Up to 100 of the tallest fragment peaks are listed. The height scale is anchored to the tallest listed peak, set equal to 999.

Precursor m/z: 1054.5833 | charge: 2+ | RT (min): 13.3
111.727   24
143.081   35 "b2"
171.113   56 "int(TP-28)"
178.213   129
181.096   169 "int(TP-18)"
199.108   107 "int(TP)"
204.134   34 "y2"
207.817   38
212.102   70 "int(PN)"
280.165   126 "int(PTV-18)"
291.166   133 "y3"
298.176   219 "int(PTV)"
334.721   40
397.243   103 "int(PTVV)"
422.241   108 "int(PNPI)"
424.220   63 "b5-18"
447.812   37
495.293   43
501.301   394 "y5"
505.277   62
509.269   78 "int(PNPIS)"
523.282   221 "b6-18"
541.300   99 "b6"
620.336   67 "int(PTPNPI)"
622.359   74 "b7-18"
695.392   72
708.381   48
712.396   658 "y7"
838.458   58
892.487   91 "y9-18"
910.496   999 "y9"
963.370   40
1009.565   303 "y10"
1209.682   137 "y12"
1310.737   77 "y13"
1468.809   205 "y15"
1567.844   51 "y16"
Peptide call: AATPTVVSATSLVPTPNPISGK, probability 99%
Mods: none | Calculated monoisotopic mass: 2107.1525 Da | Precursor error: -0.2 ppm | Explained intensity: 89% | Observed mass: 2107.152 Da

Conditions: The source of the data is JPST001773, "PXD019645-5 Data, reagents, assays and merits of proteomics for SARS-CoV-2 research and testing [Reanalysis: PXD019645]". Digestion enzyme: trypsin. MS used: Orbitrap Fusion Lumos.